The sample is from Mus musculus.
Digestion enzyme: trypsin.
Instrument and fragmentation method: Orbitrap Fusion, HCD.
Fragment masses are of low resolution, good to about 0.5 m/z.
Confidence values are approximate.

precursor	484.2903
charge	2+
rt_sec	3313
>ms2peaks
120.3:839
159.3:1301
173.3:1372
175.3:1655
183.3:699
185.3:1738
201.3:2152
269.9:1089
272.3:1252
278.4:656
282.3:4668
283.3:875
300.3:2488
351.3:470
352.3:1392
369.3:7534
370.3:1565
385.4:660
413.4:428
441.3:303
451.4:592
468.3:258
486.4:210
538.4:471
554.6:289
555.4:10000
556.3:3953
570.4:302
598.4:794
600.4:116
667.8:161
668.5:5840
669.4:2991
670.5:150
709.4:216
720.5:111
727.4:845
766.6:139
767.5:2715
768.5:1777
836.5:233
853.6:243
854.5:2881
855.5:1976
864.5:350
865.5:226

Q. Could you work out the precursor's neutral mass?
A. The value is 966.566 Da, the product of (m/z − 1.00728) and 2.

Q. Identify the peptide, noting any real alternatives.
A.
1) LSVIWPPR, probability 0.99

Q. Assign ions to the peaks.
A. 175.3 -> y_1 +R; 369.3 -> y_3 +PP; 555.4 -> y_4 +W; 278.4 -> y_4^2; 668.5 -> y_5 +I; 767.5 -> y_6 +V; 854.5 -> y_7 +S; 201.3 -> b_2 +LS; 300.3 -> b_3 +V; 413.4 -> b_4 +I; 351.3 -> y_3-18; 352.3 -> y_3-17; 538.4 -> y_4-17; 836.5 -> y_7-18; 183.3 -> b_2-18; 282.3 -> b_3-18; 173.3 -> a_2; 385.4 -> a_4; 272.3 -> y_2 or a_3; 159.3 -> imm(W); 370.3 -> y_3 isotope; 556.3 -> y_4 isotope; 669.4 -> y_5 isotope; 855.5 -> y_7 isotope

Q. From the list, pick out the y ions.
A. y1, y3, y4, y5, y6 and y7.

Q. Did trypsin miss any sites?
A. None.